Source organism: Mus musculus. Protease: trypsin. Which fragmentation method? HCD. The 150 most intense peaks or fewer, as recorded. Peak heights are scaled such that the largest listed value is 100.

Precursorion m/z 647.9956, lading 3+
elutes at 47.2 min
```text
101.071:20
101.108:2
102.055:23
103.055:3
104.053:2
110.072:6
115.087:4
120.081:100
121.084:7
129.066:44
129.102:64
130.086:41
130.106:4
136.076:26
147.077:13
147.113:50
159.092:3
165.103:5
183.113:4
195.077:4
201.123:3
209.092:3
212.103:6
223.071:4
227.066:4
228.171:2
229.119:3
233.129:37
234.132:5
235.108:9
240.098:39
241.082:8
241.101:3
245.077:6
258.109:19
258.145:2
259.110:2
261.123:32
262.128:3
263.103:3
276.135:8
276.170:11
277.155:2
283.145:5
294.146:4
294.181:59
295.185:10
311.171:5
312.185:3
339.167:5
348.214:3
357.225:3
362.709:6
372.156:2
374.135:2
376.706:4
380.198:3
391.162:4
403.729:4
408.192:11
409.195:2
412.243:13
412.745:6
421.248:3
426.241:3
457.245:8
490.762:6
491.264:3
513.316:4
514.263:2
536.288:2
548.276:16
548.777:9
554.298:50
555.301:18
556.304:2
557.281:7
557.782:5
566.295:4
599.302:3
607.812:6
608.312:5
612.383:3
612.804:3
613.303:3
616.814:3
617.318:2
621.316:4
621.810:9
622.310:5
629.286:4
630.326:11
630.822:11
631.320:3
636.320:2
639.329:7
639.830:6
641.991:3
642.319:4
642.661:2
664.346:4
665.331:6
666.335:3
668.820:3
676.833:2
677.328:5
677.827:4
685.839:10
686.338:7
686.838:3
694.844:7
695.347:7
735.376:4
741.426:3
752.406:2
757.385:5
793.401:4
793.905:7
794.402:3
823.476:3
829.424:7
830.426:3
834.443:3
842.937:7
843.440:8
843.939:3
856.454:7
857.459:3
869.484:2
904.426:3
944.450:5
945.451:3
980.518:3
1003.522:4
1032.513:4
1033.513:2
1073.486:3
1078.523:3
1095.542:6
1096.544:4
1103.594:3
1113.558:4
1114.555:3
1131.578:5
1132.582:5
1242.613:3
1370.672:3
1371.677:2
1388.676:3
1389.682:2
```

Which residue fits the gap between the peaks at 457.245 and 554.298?
The gap amounts to 97.053; the matching residue is proline (P) at residue mass 97.053.

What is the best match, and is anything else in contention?
* EQVKREVEDFQPYFK 99%

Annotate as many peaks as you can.
- 120.081: Imm-F
- 129.102: y1-18
- 294.181: y2
- 554.298: y4
- 147.113: y1
- 130.086: y1-17
- 240.098: b2-18
- 233.129: internal-PY-28
- 261.123: internal-PY
- 136.076: Imm-Y
- 102.055: a1
- 101.071: Imm-Q
- 258.109: b2
- 555.301: y4 iso1
- 548.276: b9-18^2
- 408.192: internal-PYF
- 276.170: y2-18
- 295.185: y2 iso1
- 685.839: b11-18^2
- 621.810: b10-18^2
- 548.777: b9-18^2 iso1
- 235.108: internal-DF-28
- 241.082: b2-17
- 276.135: internal-FQ
- 843.440: y13^2 iso1
- 457.245: y3
- 557.281: b9^2
- 695.347: b11^2 iso1
- 842.937: y13^2
- 121.084: Imm-F iso1
- 686.338: b11-18^2 iso1
- 694.844: b11^2
- 793.905: y12^2 iso1
- 829.424: y6
- 665.331: y5-17
- 490.762: b8-18^2
- 1095.542: b9-18
- 245.077: internal-ED
- 944.450: y7
- 557.782: b9^2 iso1
- 234.132: internal-PY-28 iso1
- 622.310: b10-18^2 iso1
- 339.167: b3-18
- 1113.558: b9
- 513.316: internal-VKRE
- 642.319: parent-17^3
- 391.162: internal-DFQ
- 376.706: b6-18^2
- 1096.544: b9-18 iso1
- 793.401: y12^2
- 227.066: internal-ED-18
- 130.106: y1-18 iso1
- 491.264: b8-18^2 iso1
- 201.123: internal-EV-28
- 1370.672: b11-18
- 241.101: b2-18 iso1
- 686.838: b11-18^2 iso2
- 794.402: y12^2 iso2
- 830.426: y6 iso1
- 945.451: y7 iso1
- 843.939: y13^2 iso2
- 641.991: parent-18^3
- 263.103: internal-DF
- 262.128: internal-PY iso1
- 980.518: b8-18
- 1073.486: y8
- 1242.613: b10-18
- 426.241: b7-18^2
- 229.119: internal-EV
- 1114.555: b9 iso1
- 312.185: b5-18^2
- 666.335: y5-17 iso1
- 1388.676: b11
- 536.288: y4-18
- 259.110: b2 iso1
- 228.171: internal-VK
- 1371.677: b11-18 iso1
- 869.484: b7
- 556.304: y4 iso2
- 1389.682: b11 iso1
- 514.263: internal-REVE
- 752.406: b6-18
- 277.155: y2-17
- 101.108: Imm-K
- 409.195: internal-PYF iso1

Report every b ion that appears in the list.
b2, b7, b9 and b11.